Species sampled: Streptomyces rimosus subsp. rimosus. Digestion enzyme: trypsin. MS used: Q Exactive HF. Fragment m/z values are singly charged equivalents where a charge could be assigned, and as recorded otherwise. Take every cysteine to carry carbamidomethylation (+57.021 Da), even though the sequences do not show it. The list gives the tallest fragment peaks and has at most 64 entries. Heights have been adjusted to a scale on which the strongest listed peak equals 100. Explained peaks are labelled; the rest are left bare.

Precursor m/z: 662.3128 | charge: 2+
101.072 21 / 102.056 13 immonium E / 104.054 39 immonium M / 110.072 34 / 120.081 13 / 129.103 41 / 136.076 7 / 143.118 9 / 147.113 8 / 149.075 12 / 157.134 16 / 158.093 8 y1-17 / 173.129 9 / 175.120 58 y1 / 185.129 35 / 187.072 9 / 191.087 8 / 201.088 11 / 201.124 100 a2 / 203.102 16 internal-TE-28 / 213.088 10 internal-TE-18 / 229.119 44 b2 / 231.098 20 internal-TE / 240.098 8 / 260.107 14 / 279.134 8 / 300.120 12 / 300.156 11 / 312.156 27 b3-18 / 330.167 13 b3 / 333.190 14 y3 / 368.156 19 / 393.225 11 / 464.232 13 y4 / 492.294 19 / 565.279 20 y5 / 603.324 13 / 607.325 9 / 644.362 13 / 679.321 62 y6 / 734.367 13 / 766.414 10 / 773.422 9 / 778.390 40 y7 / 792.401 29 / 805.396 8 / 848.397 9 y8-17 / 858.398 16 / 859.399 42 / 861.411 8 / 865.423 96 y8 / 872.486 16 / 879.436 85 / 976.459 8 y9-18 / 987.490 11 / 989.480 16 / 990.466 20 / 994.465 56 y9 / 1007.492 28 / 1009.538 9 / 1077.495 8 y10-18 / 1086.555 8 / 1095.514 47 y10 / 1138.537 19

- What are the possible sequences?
  DLTESVNTMASR (confidence 0.99)